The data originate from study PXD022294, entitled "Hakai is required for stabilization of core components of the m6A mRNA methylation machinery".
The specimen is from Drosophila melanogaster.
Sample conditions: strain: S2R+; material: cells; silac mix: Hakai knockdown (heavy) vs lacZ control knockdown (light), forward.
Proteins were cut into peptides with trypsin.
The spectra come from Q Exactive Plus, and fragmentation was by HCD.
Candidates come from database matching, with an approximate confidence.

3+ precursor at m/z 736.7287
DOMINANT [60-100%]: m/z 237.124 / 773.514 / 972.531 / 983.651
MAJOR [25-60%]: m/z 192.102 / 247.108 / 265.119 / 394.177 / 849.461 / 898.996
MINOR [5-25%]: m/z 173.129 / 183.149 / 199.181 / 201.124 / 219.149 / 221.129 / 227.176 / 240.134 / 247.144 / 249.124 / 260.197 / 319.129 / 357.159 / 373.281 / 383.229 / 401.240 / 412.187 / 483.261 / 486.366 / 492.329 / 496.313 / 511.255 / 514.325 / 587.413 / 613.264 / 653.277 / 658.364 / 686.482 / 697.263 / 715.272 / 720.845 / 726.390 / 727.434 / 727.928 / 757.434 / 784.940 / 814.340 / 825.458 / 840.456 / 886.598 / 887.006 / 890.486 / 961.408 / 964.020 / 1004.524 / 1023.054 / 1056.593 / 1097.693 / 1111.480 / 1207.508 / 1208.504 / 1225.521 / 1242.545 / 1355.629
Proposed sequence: YTFVEDC[+125.0477]KNPLSVTILIK (confidence 99%)
PTMs: N-ethylmaleimide on C7
Calculated monoisotopic mass: 2207.1548 Da
Precursor error: +4.3 ppm
Cleavages seen: 14 of 17
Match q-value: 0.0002
Protein: Chaperonin containing TCP1 subunit 6 (CCT6, Q9VXQ5)
Species: Drosophila melanogaster
What each peak is: 173.13 is internal LS-CO, 199.18 is internal IL-CO, 201.12 is internal LS, 219.15 is internal FV-CO, 221.13 is internal TF-CO, 227.18 is internal IL, 237.12 is a2, 247.11 is b2-H2O, 247.14 is internal FV, 249.12 is internal TF, 260.20 is y2, 265.12 is b2, 357.16 is internal C[+125.0477]K, 373.28 is y3, 394.18 is b3-H2O, 401.24 is internal LSVT, 412.19 is b3, 483.26 is a4, 486.37 is y4, 492.33 is y9 2+, 511.26 is b4, 587.41 is y5, 613.26 is b9 2+, 653.28 is b10-NH3 2+, 686.48 is y6, 773.51 is y7, 784.94 is y13 2+, 840.46 is y14-H2O 2+, 849.46 is y14 2+, 886.60 is y8, 890.49 is y15-NH3 2+, 899.00 is y15 2+, 964.02 is y16-NH3 2+, 972.53 is y16 2+, 983.65 is y9, 1023.05 is y17 2+, 1097.69 is y10, 1111.48 is b8, 1207.51 is b9-H2O, 1208.50 is b9-NH3, 1225.52 is b9